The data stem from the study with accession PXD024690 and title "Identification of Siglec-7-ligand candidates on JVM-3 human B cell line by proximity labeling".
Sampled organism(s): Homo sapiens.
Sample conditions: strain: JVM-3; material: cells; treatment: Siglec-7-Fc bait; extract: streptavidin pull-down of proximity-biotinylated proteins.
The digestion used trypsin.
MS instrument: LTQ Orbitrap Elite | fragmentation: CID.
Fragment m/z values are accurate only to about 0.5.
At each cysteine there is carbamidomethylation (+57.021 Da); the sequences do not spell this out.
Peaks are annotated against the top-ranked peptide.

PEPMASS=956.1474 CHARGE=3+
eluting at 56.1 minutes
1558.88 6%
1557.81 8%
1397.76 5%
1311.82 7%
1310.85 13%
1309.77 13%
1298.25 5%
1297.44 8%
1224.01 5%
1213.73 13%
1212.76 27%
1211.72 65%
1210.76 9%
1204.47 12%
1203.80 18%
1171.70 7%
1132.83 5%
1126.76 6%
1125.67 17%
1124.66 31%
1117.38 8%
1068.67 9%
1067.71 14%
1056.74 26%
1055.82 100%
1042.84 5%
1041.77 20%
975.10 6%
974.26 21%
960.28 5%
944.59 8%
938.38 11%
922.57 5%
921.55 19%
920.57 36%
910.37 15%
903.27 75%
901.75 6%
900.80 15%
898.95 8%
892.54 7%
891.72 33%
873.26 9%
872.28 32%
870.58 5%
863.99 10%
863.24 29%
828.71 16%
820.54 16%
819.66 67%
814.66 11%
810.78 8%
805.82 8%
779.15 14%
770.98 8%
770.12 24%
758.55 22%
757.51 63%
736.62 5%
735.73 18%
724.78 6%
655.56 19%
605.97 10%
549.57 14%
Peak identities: y7 = 757.51; y8 +Y = 920.57; y10 +GF = 1124.66; y11 +S = 1211.72; y13 +SV = 1397.76; y14 +C = 1557.81; b7 = 870.58; b9^2 +NL = 549.57; b10 +L = 1210.76; b10^2 = 605.97; b11 +V = 1309.77; b11^2 = 655.56; b12^2 +C = 735.73; b13^2 +S = 779.15; b14^2 +V = 828.71; b15^2 +S = 872.28; b16^2 +G = 900.80; b17^2 +F = 974.26; b18^2 +Y = 1055.82; b20^2 +PG = 1132.83; b23^2 +SIE = 1297.44; b13-H2O^2 = 770.12; b14-H2O^2 = 819.66; b15-H2O^2 = 863.24; b16-H2O^2 = 891.72; y9 or y19^2 = 1067.71; y7 iso1 = 758.55; y8 iso1 = 921.55; y10 iso1 = 1125.67; y11 iso1 = 1212.76; y14 iso1 = 1558.88
Candidates:
#1 [+27.9949]-TQPLQHHNLLVCSVSGFYPGSIEVR [0.50]
#2 T[+27.9949]QPLQHHNLLVCSVSGFYPGSIEVR [0.10]
#3 something else [0.40]
Observed mass: 2865.420 Da